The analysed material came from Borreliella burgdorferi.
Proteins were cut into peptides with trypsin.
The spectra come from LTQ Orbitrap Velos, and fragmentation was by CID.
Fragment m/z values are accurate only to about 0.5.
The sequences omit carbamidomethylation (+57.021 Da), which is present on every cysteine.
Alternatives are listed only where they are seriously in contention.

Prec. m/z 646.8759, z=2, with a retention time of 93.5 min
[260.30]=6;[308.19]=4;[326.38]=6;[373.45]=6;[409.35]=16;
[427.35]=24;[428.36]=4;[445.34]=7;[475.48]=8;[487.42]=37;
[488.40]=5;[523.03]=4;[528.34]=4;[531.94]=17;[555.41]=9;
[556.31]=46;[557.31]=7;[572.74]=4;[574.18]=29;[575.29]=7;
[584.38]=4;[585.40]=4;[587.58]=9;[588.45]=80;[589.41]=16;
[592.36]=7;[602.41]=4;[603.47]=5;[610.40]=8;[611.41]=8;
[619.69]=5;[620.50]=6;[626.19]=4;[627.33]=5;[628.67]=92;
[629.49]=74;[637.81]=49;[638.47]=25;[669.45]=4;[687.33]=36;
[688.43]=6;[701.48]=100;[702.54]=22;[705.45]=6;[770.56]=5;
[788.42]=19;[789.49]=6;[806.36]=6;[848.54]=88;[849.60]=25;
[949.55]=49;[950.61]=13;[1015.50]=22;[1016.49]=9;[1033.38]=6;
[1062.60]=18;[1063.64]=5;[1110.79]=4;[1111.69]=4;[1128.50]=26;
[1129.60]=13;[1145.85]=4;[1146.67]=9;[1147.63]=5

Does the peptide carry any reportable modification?
Negative.

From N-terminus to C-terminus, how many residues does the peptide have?
Its length is 11 residues.

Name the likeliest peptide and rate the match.
ETLTFLTNLLK 99%

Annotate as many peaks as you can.
260.30 y2; 373.45 y3; 487.42 y4; 588.45 y5; 701.48 y6; 848.54 y7; 949.55 y8; 475.48 y8²⁺; 1062.60 y9; 531.94 y9²⁺; 445.34 b4; 592.36 b5; 705.45 b6; 806.36 b7; 1146.67 b10; 427.35 b4-H2O; 687.33 b6-H2O; 788.42 b7-H2O; 1015.50 b9-H2O; 637.81 p-H2O²⁺; 428.36 b4-H2O isotope; 488.40 y4 isotope; 589.41 y5 isotope; 688.43 b6-H2O isotope; 702.54 y6 isotope; 789.49 b7-H2O isotope; 849.60 y7 isotope; 950.61 y8 isotope; 1016.49 b9-H2O isotope; 1063.64 y9 isotope; 1147.63 b10 isotope

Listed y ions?
y2, y3, y4, y5, y6, y7, y8 and y9.

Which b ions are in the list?
b4, b5, b6, b7 and b10.

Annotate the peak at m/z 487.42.
m/z 487.42 represents y4, namely the last 4 residues (NLLK), charge 1+.

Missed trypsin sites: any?
No missed sites.